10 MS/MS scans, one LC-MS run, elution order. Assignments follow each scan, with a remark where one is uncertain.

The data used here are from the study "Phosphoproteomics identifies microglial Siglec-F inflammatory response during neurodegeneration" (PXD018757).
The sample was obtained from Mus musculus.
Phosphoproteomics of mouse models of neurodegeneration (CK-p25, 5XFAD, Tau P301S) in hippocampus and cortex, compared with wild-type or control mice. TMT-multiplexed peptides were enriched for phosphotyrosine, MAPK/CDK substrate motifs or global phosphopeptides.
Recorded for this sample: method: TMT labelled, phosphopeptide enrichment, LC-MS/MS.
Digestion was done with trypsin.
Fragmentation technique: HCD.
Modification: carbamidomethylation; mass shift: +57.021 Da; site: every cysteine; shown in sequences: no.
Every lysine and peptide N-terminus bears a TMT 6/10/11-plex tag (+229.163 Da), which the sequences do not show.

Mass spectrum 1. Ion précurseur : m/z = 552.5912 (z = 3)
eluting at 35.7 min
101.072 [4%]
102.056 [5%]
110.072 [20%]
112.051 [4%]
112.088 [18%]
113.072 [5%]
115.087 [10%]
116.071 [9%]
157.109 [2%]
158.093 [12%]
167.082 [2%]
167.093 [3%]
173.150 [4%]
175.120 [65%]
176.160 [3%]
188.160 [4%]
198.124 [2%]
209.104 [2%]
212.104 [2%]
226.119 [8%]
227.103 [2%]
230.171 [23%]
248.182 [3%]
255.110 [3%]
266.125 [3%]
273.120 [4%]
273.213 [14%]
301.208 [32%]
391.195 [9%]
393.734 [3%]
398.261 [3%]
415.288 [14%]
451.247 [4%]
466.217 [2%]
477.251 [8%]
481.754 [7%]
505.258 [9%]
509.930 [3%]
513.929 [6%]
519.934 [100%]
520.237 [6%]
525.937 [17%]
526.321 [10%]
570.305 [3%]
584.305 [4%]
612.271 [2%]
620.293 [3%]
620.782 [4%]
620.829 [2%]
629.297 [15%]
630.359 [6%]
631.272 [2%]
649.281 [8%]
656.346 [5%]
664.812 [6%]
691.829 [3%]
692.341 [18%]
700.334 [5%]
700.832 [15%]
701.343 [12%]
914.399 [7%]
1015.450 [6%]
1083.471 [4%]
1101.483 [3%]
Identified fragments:
175.120 → y1
391.195 → y3
520.237 → y4
649.281 → y5
301.208 → b1
398.261 → b2
526.321 → b3
157.109 → y1-H2O
158.093 → y1-NH3
273.120 → y2-NH3
631.272 → y5-H2O
466.217 → y8-H3PO4 2+
629.297 → y11-H3PO4 2+
584.305 → b9-H3PO4 2+
692.341 → b11-H3PO4 2+
273.213 → a1
519.934 → p-H3PO4 3+
198.124 → int(PQ-CO)
226.119 → int(PQ)
101.072 → imm. Q
102.056 → imm. E
112.088 → imm. R-NH3
230.171 → tag ion
Peptide: APQTGS[+79.9663]REETDR
Chance of being right: 0.90
Lower-ranked matches: APQT[+79.9663]GSREETDR 0.05
The peaks do not settle the modification site.
PTMs: phosphorylation on S6
Elemental formula: C60[13C]4H108N20[15N]O28P
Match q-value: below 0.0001
Taxon: Mus musculus

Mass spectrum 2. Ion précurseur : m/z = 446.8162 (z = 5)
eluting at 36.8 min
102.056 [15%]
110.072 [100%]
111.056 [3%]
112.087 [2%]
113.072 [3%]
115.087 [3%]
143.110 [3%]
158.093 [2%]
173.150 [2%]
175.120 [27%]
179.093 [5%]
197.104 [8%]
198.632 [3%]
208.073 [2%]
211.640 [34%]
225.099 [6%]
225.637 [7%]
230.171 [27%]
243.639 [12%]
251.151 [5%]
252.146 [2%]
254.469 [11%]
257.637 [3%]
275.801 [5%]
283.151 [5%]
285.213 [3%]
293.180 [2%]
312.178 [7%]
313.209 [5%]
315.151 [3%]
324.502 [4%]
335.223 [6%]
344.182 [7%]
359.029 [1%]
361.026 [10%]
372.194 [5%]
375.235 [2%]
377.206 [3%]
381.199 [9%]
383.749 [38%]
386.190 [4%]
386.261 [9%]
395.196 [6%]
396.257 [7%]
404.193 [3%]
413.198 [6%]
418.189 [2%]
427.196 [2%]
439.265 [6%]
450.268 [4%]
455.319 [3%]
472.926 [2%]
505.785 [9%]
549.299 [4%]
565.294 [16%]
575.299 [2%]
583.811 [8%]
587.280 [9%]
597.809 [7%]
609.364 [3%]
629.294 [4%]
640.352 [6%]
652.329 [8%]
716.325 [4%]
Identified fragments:
175.120 → y1
312.178 → y2
335.223 → y3 2+
383.749 → y4 2+
505.785 → y6 2+
549.299 → y7 2+
377.206 → b1
257.637 → b2 2+
629.294 → b3
315.151 → b3 2+
716.325 → b4
427.196 → b5 2+
158.093 → y1-NH3
375.235 → y4-NH3 2+
439.265 → y5-H2O 2+
583.811 → y8-H3PO4 2+
640.352 → y9-H3PO4 2+
450.268 → b2-CH4SO
565.294 → b3-CH4SO
652.329 → b4-CH4SO
418.189 → b5-H2O 2+
197.104 → int(SH-CO)
225.099 → int(SH)
251.151 → int(HL)
455.319 → int(PK)
102.056 → imm. E
110.072 → imm. H
112.087 → imm. R-NH3
230.171 → tag ion
Peptide: M[+15.9949]HDSHLS[+79.9663]SDEPKHR
Chance of being right: 0.70
Lower-ranked matches: M[+15.9949]HDSHLSS[+79.9663]DEPKHR 0.30
The peaks do not settle the modification site.
Taxon: Mus musculus

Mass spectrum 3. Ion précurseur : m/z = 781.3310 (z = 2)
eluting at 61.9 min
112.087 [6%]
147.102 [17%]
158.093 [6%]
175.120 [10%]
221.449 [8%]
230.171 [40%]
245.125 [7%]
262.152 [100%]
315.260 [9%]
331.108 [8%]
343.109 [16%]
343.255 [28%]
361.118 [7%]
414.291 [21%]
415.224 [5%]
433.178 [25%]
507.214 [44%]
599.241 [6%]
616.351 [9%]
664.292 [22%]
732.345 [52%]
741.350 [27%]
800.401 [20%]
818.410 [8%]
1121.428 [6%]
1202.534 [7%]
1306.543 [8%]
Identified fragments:
175.120 → y1
262.152 → y2
664.292 → y6
343.255 → b1
414.291 → b2
616.351 → b4
158.093 → y1-NH3
245.125 → y2-NH3
1121.428 → y11-H3PO4
800.401 → b6-H3PO4
1202.534 → b10-H3PO4
315.260 → a1
732.345 → p-H3PO4 2+
112.087 → imm. R-NH3
230.171 → tag ion
Peptide: LASDS[+79.9663]DAESDSR
Chance of being right: 0.90
PTMs: phosphorylation on S5
Elemental formula: C55[13C]4H98N16[15N]O30P
Taxon: Mus musculus

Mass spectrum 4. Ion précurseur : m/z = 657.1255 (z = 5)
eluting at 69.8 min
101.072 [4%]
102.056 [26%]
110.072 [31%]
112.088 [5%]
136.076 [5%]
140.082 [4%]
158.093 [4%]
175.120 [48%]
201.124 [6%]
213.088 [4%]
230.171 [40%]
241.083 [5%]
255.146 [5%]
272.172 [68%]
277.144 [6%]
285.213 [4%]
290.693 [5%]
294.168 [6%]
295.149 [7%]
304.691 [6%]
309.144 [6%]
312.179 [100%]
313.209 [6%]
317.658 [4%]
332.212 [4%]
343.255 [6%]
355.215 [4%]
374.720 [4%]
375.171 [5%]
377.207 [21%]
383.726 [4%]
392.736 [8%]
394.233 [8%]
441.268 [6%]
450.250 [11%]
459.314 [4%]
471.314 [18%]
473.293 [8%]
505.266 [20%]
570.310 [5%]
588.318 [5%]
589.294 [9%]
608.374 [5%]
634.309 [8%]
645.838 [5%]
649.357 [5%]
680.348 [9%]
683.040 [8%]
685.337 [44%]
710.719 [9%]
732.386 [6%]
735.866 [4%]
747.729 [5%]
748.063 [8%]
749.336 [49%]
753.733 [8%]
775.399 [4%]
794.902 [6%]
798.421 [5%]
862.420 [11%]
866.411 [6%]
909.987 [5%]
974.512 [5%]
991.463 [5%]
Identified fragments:
175.120 → y1
312.179 → y2
377.207 → b1
505.266 → b2
634.309 → b3
749.336 → b4
862.420 → b5
991.463 → b6
158.093 → y1-NH3
294.168 → y2-H2O
295.149 → y2-NH3
441.268 → b2-CH4SO
570.310 → b3-CH4SO
685.337 → b4-CH4SO
798.421 → b5-CH4SO
459.314 → int(TK)
473.293 → int(DK)
588.318 → int(DDK)
101.072 → imm. Q
102.056 → imm. E
110.072 → imm. H
112.088 → imm. R-NH3
136.076 → imm. Y
230.171 → tag ion
Peptide: M[+15.9949]QEDIEM[+15.9949]TKTQS[+79.9663]IYDDKNHR
Chance of being right: 0.30
Lower-ranked matches: M[+15.9949]QEDIEM[+15.9949]TKTQSIY[+79.9663]DDKNHR 0.25; M[+15.9949]QEDIEM[+15.9949]TKT[+79.9663]QSIYDDKNHR 0.20; M[+15.9949]QEDIEM[+15.9949]T[+79.9663]KTQSIYDDKNHR 0.20
The peaks do not settle the modification site.

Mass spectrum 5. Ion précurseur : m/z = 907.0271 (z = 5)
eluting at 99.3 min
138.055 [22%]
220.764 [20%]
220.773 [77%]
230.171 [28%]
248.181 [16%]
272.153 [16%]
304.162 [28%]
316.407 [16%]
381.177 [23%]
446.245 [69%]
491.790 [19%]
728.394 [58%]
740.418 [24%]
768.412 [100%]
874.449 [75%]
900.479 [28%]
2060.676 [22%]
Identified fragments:
304.162 → y2
728.394 → y6
900.479 → y8
446.245 → b2
768.412 → b5
740.418 → a5
381.177 → int(PPAD)
230.171 → tag ion
Peptide: ESPPQPPADDGAEEPGSETSDAKST[+79.9663]PTAEDVTAPLVDER
Chance of being right: 0.25
Lower-ranked matches: ESPPQPPADDGAEEPGSETSDAKS[+79.9663]TPTAEDVTAPLVDER 0.10; ESPPQPPADDGAEEPGSETS[+79.9663]DAKSTPTAEDVTAPLVDER 0.05; ESPPQPPADDGAEEPGS[+79.9663]ETSDAKSTPTAEDVTAPLVDER 0.05; something unlisted 0.55
The peaks do not settle the modification site.

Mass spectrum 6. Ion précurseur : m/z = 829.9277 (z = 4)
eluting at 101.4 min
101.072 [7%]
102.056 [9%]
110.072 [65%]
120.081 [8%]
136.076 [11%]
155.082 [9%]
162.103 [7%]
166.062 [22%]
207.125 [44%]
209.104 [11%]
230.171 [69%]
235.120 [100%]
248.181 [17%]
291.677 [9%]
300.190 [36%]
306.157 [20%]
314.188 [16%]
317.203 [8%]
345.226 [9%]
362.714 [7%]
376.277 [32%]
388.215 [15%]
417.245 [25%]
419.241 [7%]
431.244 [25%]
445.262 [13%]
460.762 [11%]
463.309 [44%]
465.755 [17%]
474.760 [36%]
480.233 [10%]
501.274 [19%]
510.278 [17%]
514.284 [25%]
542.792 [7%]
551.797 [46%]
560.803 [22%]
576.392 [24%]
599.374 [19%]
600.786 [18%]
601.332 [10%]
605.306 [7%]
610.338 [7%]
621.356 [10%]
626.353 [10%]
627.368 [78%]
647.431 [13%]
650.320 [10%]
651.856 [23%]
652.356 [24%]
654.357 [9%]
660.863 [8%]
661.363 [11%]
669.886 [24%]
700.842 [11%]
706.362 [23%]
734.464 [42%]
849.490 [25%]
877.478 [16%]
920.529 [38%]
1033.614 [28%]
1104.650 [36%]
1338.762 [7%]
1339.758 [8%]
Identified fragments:
376.277 → y1
463.309 → y2
576.392 → y3
647.431 → y4
734.464 → y5
849.490 → y6
920.529 → y7
1033.614 → y8
1104.650 → y9
621.356 → y10 2+
1338.762 → y11
669.886 → y11 2+
317.203 → b1
445.262 → b2
480.233 → b6 2+
627.368 → b4-H3PO4
431.244 → b6-H3PO4 2+
474.760 → b7-H3PO4 2+
510.278 → b8-H3PO4 2+
560.803 → b9-H3PO4 2+
600.786 → b9-H2O 2+
610.338 → b10-H3PO4 2+
650.320 → b10-H2O 2+
660.863 → b11-H3PO4 2+
700.842 → b11-H2O 2+
207.125 → int(PH-CO)
209.104 → int(HA)
235.120 → int(PH)
306.157 → int(PHA)
419.241 → int(PHAL)
605.306 → int(PHALAD)
101.072 → imm. Q
110.072 → imm. H
230.171 → tag ion
661.363 → b11-H3PO4 2+ isotope
1339.758 → y11 isotope
Peptide: SQS[+79.9663]LPHSATVTLSGTSDPHALADSALSK
Chance of being right: 0.99
PTMs: phosphorylation on S3
Elemental formula: C133[13C]8H233N36[15N]2O51P
Taxon: Mus musculus

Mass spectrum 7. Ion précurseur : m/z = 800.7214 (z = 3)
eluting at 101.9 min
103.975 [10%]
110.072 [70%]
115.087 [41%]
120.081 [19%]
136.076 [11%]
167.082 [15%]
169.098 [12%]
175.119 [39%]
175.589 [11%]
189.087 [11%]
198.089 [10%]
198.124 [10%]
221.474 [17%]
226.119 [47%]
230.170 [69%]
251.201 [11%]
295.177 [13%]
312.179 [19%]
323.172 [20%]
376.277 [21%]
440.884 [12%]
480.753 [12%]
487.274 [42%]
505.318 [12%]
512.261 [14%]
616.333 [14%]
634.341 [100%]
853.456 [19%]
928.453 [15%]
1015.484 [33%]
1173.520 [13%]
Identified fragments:
175.119 → y1
312.179 → y2
512.261 → y4
928.453 → y8
1015.484 → y9
1173.520 → b8
487.274 → b3-H3PO4
634.341 → b4-H3PO4
198.124 → int(PQ-CO)
226.119 → int(PQ)
110.072 → imm. H
120.081 → imm. F
230.170 → tag ion
Peptide: SST[+79.9663]FPQTDVLSSSLEAEHR
Chance of being right: 0.40
Lower-ranked matches: SS[+79.9663]TFPQTDVLSSSLEAEHR 0.30; S[+79.9663]STFPQTDVLSSSLEAEHR 0.15; something unlisted 0.15
The peaks do not settle the modification site.
Taxon: Mus musculus

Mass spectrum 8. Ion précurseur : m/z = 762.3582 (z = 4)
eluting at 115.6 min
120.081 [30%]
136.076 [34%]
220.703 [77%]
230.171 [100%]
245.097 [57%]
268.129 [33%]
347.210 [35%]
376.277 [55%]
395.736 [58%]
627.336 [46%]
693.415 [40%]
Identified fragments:
376.277 → y1
693.415 → y4
347.210 → y4 2+
395.736 → y5 2+
627.336 → b3
245.097 → int(PM[+15.9949])
120.081 → imm. F
136.076 → imm. Y
230.171 → tag ion
Peptide: YAYFNGCSS[+79.9663]PTAPLSPM[+15.9949]SPPGYK
Chance of being right: 0.20
Lower-ranked matches: YAYFNGCSSPTAPLS[+79.9663]PM[+15.9949]SPPGYK 0.15; YAYFNGCSSPTAPLSPM[+15.9949]S[+79.9663]PPGYK 0.10; YAY[+79.9663]FNGCSSPTAPLSPM[+15.9949]SPPGYK 0.05; something unlisted 0.50
The peaks do not settle the modification site.

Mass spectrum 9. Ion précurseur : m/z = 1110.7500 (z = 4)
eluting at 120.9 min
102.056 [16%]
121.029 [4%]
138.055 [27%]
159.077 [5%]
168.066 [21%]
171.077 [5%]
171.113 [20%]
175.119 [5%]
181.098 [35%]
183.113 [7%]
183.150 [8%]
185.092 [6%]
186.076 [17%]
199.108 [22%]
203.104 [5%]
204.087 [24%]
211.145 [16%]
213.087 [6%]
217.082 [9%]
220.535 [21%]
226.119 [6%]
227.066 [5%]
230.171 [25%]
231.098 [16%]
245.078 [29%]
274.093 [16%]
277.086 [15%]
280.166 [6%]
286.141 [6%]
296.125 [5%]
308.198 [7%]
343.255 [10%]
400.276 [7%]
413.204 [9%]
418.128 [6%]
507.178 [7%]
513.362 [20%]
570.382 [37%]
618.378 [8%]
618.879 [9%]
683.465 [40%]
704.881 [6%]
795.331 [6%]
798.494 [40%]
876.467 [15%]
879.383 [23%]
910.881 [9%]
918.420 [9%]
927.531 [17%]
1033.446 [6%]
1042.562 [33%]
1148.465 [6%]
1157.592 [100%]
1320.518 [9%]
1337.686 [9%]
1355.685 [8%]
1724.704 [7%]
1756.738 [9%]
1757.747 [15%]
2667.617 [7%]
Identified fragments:
910.881 → y16 2+
343.255 → b1
400.276 → b2
513.362 → b3
570.382 → b4
683.465 → b5
798.494 → b6
927.531 → b7
1042.562 → b8
1157.592 → b9
1355.685 → b11
918.420 → y8-CH4SO
1033.446 → y9-CH4SO
1148.465 → y10-CH4SO
1320.518 → y12-CH4SO
1337.686 → b11-H2O
286.141 → int(GID)
308.198 → int(PPL)
413.204 → int(DPTV)
507.178 → int(TEEM[+15.9949])
102.056 → imm. E
230.171 → tag ion
Peptide: LGLGIDEDDPTVDDTSAAVTEEM[+15.9949]PPLEGDDDTSRM[+15.9949]EEVD
Chance of being right: 0.90
PTMs: oxidation on M23 and oxidation on M35
Elemental formula: C178[13C]4H288N43[15N]O80S2
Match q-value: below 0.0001
Taxon: Mus musculus

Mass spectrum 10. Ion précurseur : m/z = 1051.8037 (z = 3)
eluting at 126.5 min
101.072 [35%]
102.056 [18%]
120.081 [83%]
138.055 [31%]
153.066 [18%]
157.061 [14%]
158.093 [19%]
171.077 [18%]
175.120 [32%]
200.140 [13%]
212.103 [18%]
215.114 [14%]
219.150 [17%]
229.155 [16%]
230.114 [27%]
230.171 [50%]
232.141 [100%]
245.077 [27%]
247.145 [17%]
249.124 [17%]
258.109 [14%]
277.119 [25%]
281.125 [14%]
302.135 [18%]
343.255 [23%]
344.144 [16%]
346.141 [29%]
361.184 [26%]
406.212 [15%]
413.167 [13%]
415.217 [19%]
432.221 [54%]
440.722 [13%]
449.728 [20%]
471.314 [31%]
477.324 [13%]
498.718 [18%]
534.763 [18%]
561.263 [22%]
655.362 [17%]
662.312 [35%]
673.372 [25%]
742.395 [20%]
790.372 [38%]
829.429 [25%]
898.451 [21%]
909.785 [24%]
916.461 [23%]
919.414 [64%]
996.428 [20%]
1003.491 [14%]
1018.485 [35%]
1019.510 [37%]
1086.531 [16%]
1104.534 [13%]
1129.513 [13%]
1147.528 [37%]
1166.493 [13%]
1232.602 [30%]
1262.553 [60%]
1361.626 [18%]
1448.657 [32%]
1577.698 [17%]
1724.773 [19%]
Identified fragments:
175.120 → y1
232.141 → y2
361.184 → y3
432.221 → y4
561.263 → y5
662.312 → y6
790.372 → y7
919.414 → y8
1018.485 → y9
1147.528 → y10
1262.553 → y11
1361.626 → y12
1448.657 → y13
1577.698 → y14
1724.773 → y15
343.255 → b1
471.314 → b2
673.372 → b4
158.093 → y1-NH3
215.114 → y2-NH3
1129.513 → y10-H2O
655.362 → b4-H2O
742.395 → b5-H3PO4
829.429 → b6-H3PO4
916.461 → b7-H3PO4
996.428 → b7-H2O
1003.491 → b8-H3PO4
1104.534 → b9-H3PO4
1232.602 → b10-H3PO4
212.103 → int(TQ-H2O)
219.150 → int(VF-CO)
230.114 → int(TQ)
245.077 → int(DE)
247.145 → int(VF)
249.124 → int(FE-CO)
258.109 → int(EQ)
277.119 → int(FE)
302.135 → int(SVD)
344.144 → int(VDE)
101.072 → imm. Q
102.056 → imm. E
120.081 → imm. F
230.171 → tag ion
Peptide: LQSDS[+79.9663]SSSTQVFESVDEVEQTEAEGR
Chance of being right: 0.85
Lower-ranked matches: LQSDSS[+79.9663]SSTQVFESVDEVEQTEAEGR 0.10
The peaks do not settle the modification site.
PTMs: phosphorylation on S5
Elemental formula: C123[13C]4H203N33[15N]O57P
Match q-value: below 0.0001
Taxon: Mus musculus